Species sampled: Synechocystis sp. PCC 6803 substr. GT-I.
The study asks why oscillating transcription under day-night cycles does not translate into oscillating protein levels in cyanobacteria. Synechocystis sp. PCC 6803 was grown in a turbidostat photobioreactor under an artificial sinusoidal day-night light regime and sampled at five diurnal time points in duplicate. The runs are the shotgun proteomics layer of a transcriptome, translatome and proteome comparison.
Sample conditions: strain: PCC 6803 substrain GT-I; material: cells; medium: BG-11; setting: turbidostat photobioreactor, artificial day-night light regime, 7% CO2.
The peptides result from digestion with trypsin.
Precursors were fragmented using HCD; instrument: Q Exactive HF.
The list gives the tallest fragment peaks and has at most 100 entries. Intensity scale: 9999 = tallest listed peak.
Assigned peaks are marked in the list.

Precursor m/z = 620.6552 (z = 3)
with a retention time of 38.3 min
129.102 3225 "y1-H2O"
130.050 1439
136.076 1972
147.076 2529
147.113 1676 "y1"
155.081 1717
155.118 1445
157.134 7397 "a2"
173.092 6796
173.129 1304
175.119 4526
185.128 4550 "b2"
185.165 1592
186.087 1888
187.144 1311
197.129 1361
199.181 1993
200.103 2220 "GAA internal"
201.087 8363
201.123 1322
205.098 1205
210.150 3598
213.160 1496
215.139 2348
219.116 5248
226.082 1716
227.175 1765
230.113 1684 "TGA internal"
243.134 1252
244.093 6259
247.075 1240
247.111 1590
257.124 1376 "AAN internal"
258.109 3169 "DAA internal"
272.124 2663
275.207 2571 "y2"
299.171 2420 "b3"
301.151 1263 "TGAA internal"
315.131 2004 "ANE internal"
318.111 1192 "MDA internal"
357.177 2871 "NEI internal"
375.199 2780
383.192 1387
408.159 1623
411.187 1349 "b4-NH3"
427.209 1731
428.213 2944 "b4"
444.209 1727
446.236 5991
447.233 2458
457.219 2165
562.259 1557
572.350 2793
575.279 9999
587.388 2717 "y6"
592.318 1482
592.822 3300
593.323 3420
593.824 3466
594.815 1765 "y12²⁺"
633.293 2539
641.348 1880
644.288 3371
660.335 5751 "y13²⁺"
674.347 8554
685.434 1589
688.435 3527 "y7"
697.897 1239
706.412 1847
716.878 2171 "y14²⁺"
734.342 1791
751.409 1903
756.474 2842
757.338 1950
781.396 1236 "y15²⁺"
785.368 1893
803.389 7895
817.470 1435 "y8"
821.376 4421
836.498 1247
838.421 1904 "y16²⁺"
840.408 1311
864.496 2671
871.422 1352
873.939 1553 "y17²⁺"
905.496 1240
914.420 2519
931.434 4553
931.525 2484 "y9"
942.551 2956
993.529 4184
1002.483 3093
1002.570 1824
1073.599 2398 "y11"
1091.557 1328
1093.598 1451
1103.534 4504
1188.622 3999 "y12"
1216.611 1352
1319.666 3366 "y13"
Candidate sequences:
- LANEIMDAANETGAAIKK - 0.99
Chemical formula: C78H134N22O28S; Calculated monoisotopic mass: 1858.9459 Da; Bonds covered: 13 of 17; From protein: Small ribosomal subunit protein uS7 (rpsG, P74229); Position in protein: 120-137; Species: Synechocystis sp.; Observed mass: 1858.944 Da; Order taken from the database: G13-I16